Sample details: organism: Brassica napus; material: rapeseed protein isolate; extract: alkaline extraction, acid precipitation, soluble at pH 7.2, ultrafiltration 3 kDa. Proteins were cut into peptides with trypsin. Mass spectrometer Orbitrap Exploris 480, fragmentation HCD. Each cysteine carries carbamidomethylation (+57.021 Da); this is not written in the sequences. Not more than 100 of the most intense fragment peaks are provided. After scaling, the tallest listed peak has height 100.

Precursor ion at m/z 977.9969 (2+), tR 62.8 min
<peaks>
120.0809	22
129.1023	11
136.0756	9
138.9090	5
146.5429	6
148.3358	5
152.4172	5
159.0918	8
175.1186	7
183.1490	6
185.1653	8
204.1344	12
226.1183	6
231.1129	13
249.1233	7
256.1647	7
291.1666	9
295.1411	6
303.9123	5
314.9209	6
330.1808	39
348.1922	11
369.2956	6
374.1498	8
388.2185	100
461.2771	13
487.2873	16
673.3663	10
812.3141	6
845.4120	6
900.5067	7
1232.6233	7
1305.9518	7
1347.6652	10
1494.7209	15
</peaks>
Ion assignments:
204.1344  y2 +GK
291.1666  y3 +S
388.2185  y4 +P
487.2873  y5 +V
673.3663  y6 +W
1232.6233  y12
1347.6652  y13 +D
1494.7209  y14 +F
249.1233  b2 +FT
348.1922  b3 +V
461.2771  b4 +I
129.1023  y1-H2O
231.1129  b2-H2O
330.1808  b3-H2O
120.0809  immonium F
159.0918  immonium W
Rank 1: FTVIFDTGSSNLWVPSGK
How sure: 0.99
Elemental formula: C91H135N21O27 | Theoretical neutral mass: 1953.9836 Da | Explained intensity: 72% | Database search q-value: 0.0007 | Measured neutral mass: 1953.979 Da | Order not shown by the fragments: F1-T2, T7-L12, G17-K18